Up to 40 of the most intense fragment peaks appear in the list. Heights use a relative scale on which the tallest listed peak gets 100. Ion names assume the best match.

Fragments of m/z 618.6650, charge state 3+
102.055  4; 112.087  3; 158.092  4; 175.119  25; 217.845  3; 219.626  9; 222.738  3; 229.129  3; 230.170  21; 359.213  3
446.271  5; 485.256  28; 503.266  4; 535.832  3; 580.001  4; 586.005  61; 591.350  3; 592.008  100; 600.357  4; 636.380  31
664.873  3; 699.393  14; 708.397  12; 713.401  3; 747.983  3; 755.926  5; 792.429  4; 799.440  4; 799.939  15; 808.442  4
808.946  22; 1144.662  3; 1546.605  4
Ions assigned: 175.119 y1, 359.213 b1, 503.266 b3, 713.401 b5, 535.832 b6++, 600.357 b7++, 664.873 b8++, 158.092 y1-NH3, 229.129 y2-NH3, 485.256 b3-H2O, 591.350 b7-H2O++, 699.393 b9-H3PO4++, 755.926 b10-H3PO4++, 586.005 precursor-H3PO4+++, 102.055 immonium E, 112.087 immonium R-NH3, 230.170 tag ion
Hits:
1. (+229.16)-EGSPLK(+229.16)EES(+79.97)LAR 0.75
2. (+229.16)-EGS(+79.97)PLK(+229.16)EESLAR 0.25
The site of the modification is ambiguous.
From protein: Ermin (Ermn, Q5EBJ4)
Species: Mus musculus

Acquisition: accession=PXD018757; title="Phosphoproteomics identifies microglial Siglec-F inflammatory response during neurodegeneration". The sample originates from Mus musculus. Sample details: method: TMT labelled, phosphopeptide enrichment, LC-MS/MS. Digestion was done with trypsin. Ion dissociation was performed by HCD.